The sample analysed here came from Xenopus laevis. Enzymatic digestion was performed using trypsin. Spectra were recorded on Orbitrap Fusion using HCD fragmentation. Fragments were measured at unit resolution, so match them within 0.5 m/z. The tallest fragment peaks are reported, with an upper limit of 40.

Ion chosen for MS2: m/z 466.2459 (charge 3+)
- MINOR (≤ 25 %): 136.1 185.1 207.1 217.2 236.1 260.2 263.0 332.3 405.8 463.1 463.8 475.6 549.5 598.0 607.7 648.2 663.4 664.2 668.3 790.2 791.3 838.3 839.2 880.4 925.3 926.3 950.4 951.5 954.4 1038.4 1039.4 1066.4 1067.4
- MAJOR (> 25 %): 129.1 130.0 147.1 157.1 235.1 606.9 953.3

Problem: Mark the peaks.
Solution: y1 at 147.1, y2 at 260.2, y8 at 950.4, y8²⁺ at 475.6, y9²⁺ at 549.5, y10²⁺ at 606.9, y11²⁺ at 663.4, b2 at 185.1, y1-H2O at 129.1, y4-NH3 at 463.1, a2 at 157.1, Imm-Y at 136.1

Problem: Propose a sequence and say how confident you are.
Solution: AIDFAERNGYIK
Match confidence: very high
Competing matches: none

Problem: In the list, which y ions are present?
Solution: y1, y2, y8, y9, y10 and y11.

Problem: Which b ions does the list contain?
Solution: b2.

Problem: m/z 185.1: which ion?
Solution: That's b2 at m/z 185.1, in other words the first 2 residues (AI), charge 1+.